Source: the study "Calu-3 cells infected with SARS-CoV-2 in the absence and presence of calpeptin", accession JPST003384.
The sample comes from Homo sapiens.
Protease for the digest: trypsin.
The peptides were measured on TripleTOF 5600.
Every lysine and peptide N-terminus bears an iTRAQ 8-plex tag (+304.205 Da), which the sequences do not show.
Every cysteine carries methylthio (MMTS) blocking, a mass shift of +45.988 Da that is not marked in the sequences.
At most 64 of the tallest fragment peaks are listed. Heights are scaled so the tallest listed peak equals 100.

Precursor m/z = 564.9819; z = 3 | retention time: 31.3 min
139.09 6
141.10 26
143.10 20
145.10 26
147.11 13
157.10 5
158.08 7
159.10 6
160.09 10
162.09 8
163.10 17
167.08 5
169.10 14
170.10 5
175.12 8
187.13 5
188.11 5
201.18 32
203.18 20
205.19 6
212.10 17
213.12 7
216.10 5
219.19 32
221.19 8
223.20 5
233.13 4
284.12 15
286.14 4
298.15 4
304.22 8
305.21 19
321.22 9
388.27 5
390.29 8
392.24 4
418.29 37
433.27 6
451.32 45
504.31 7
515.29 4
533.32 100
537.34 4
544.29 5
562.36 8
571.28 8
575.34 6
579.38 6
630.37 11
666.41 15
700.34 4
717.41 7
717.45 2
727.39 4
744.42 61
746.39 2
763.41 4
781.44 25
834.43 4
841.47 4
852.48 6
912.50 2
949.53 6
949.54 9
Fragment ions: y1 = 451.32, y2 = 579.38, y3 = 666.41, y4 = 781.44, y5 = 852.48, y6 = 949.53, b1 = 418.29, b2 = 533.32, b3 = 630.37, b4 = 744.42, b5 = 841.47, b6 = 912.50, y2-NH3 = 562.36, y4-H2O = 763.41, b4-NH3 = 727.39, internal PA = 169.10, internal PN = 212.10, internal SQ = 216.10, internal PAD = 284.12, tag ion = 305.21
Top candidate: IDPNPADSQK
Confidence: 99%
Elemental formula: C59[13C]14H121N19[15N]2O24
Monoisotopic mass: 1691.9304 Da
Error: -3.8 ppm
Matched intensity: 51%
Bond coverage: 9 of 9
Taxon: Homo sapiens
Observed mass: 1691.924 Da
Stretches of unproven order: none